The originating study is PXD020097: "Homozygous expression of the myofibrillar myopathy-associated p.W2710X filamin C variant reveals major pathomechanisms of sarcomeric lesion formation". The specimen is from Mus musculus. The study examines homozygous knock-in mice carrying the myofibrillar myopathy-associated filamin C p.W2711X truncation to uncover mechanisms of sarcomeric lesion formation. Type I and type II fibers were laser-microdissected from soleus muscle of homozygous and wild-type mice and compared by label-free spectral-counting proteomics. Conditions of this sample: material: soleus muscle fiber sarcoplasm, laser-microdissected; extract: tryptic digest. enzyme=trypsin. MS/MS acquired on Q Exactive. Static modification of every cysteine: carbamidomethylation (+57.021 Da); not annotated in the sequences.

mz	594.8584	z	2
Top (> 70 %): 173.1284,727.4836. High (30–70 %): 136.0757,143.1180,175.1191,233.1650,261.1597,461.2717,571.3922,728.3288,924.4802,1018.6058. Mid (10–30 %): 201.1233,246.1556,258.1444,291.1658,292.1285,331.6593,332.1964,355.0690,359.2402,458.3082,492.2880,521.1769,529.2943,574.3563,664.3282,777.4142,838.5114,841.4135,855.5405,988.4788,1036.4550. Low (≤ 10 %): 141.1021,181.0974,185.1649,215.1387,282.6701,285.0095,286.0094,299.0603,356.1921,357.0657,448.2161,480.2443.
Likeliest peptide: GIYQK[Formyl]LVIAR - 0.90
Matched intensity: 38%
Bond coverage: 8 of 9
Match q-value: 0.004
Taxon: Mus musculus
Precursor neutral mass: 1187.702 Da
Peak identities: 727.4836 = y6, 136.0757 = imm. Y, 571.3922 = y5, 1018.6058 = y8, 175.1191 = y1, 143.1180 = a2, 458.3082 = y4, 838.5114 = y7-NH3, 855.5405 = y7, 359.2402 = y3, 246.1556 = y2, 448.2161 = internal YQK[Formyl]